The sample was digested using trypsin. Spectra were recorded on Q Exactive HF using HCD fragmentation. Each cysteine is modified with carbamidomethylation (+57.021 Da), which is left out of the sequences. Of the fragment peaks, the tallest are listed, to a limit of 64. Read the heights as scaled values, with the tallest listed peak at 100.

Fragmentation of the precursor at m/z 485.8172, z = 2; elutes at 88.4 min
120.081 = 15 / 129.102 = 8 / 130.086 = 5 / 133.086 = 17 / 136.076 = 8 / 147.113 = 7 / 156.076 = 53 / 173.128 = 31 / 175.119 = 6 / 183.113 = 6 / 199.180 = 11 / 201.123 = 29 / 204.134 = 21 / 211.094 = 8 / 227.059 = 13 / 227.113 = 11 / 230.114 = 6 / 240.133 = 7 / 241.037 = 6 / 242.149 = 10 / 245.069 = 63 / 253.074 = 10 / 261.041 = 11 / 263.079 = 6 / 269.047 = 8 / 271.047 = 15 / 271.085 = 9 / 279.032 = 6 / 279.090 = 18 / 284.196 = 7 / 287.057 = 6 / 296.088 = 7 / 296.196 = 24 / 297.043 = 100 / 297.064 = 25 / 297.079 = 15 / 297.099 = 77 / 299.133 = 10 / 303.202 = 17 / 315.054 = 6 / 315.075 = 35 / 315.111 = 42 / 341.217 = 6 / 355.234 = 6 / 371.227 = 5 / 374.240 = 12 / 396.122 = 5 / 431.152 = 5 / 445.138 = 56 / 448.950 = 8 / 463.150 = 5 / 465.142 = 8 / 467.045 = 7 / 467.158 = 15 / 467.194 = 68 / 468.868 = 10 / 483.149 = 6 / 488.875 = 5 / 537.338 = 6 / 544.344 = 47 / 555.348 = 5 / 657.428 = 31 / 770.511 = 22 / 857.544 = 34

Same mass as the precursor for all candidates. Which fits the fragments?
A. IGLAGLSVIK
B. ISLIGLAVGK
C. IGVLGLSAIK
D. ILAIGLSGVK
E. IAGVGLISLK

Choose B, ISLIGLAVGK.

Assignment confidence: 99%
Fragment ions: y1 (147.113), y2 (204.134), y3 (303.202), y4 (374.240), y6 (544.344), y7 (657.428), y8 (770.511), y9 (857.544), b2 (201.123), y1-18 (129.102), y1-17 (130.086), b2-18 (183.113), b3-18 (296.196), a2 (173.128), GLA internal (242.149), LIG internal (284.196), GLAV internal (341.217), IGLA internal (355.234), SLIG internal (371.227)